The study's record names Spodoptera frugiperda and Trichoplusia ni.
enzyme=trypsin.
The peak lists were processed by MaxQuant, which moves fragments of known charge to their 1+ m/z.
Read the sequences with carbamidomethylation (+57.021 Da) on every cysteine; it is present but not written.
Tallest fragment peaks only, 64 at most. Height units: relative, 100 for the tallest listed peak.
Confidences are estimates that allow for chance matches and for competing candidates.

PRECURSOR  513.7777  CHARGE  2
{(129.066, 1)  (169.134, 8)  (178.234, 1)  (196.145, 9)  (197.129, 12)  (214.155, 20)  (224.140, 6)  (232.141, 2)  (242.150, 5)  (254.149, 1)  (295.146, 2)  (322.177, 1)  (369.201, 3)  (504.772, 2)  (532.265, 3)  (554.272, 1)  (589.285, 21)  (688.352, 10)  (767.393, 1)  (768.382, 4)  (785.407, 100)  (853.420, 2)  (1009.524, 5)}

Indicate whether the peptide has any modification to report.
None.

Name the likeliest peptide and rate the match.
QLPVGYHGR
Certainty: near certain
Other contenders: nothing close

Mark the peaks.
[(785.41, "y7"), (589.29, "y5"), (214.16, "a2"), (197.13, "internal PV"), (688.35, "y6"), (169.13, "internal PV-28"), (224.14, "b2-18"), (242.15, "b2"), (768.38, "y7-17"), (369.20, "y3"), (532.27, "y4"), (504.77, "precursor-18^2+"), (232.14, "y2"), (295.15, "y5^2+"), (322.18, "b3-17"), (254.15, "internal PVG"), (554.27, "internal PVGYH")]